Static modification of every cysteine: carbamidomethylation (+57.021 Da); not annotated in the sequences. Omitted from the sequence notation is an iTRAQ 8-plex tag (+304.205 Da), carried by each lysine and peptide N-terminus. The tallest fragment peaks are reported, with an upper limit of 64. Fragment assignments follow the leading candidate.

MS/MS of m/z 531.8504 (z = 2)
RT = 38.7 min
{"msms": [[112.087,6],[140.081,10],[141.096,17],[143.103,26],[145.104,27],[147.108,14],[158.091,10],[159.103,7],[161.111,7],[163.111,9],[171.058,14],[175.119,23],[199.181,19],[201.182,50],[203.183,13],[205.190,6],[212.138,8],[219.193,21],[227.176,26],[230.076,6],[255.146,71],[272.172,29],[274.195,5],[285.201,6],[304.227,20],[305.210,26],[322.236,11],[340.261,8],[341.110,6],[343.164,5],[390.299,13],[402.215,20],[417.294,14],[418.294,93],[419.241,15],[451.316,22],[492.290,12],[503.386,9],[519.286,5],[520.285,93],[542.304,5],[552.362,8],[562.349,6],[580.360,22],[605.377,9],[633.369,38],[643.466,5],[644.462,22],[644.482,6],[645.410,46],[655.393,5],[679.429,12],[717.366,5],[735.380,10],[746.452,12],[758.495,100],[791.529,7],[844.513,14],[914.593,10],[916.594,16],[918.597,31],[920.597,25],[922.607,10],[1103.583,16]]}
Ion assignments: no ion series assigned
Peptide: not identified

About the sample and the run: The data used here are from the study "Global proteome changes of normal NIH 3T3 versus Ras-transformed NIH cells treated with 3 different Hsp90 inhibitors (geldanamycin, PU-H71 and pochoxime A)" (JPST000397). The sample is from Mus musculus. Experimental condition: material: cultured fibroblast cells; time: 24 h treatment; medium: DMEM with 10% fetal bovine serum; mixed in run: normal NIH-3T3 and Ras-transformed NIH-3T3 cells treated with vehicle (DMSO), geldanamycin, PU-H71 or pochoxime A. The enzyme used for digestion was trypsin. Acquired on TripleTOF 5600.